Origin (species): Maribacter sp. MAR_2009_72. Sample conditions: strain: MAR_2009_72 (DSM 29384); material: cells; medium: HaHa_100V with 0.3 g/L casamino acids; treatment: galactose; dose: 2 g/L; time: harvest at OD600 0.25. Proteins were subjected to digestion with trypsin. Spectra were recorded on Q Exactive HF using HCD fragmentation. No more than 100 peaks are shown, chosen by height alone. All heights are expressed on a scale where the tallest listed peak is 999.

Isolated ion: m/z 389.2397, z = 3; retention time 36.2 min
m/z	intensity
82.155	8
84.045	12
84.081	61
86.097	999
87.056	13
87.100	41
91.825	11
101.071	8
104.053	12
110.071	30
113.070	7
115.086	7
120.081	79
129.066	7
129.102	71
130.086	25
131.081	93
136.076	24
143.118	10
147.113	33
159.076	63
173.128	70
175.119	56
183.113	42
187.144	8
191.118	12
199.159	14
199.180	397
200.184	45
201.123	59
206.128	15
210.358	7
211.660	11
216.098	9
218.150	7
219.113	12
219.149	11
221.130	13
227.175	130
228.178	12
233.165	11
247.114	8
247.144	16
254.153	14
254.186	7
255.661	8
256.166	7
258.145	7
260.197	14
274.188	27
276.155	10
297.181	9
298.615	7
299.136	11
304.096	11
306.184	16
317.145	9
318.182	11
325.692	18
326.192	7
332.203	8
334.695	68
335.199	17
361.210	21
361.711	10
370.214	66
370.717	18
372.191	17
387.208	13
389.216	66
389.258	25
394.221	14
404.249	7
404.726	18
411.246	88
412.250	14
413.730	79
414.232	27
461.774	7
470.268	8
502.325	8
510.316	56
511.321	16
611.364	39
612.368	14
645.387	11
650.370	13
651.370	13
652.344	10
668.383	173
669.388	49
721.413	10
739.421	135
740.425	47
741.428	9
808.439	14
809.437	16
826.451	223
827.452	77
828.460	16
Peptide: LLISAGTVHVR
Match confidence: very strong
Close rivals: none found
Chemical formula: C52H92N16O14; Theoretical neutral mass: 1164.6979 Da; Matched intensity: 82%; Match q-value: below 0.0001; From protein: Lrp/AsnC family transcriptional regulator, regulator for asnA, asnC and gidA (SAMN05192540_2944, A0A1H4RRN3); Residues: 32-42
Peak assignments: 86.097: imm L/I | 87.100: imm L/I isotope | 101.071: internal-AG-CO | 110.071: imm H | 129.066: internal-AG | 131.081: internal-SA-CO | 159.076: internal-SA | 173.128: internal-IS-CO | 175.119: y1 | 183.113: internal-IS-H2O | 199.180: a2 | 200.184: a2 isotope | 201.123: internal-IS | 206.128: y3++ | 216.098: internal-SAG | 227.175: b2 | 228.178: b2 isotope | 247.144: y4-NH3++ | 255.661: y4++ | 258.145: internal-GTV | 274.188: y2 | 276.155: y8+++ | 297.181: y5-H2O++ | 306.184: y5++ | 317.145: internal-SAGT | 325.692: y6-H2O++ | 326.192: y6-H2O++ isotope | 334.695: y6++ | 335.199: y6++ isotope | 361.210: y7-H2O++ | 361.711: y7-H2O++ isotope | 370.214: y7++ | 370.717: y7++ isotope | 394.221: y3-NH3 | 404.726: y8-H2O++ | 411.246: y3 | 412.250: y3 isotope | 413.730: y8++ | 414.232: y8++ isotope | 470.268: y9++ | 510.316: y4 | 511.321: y4 isotope | 611.364: y5 | 612.368: y5 isotope | 650.370: y6-H2O | 668.383: y6 | 669.388: y6 isotope | 721.413: y7-H2O | 739.421: y7 | 740.425: y7 isotope | 741.428: y7 2nd isotope | 808.439: y8-H2O | 826.451: y8 | 827.452: y8 isotope | 828.460: y8 2nd isotope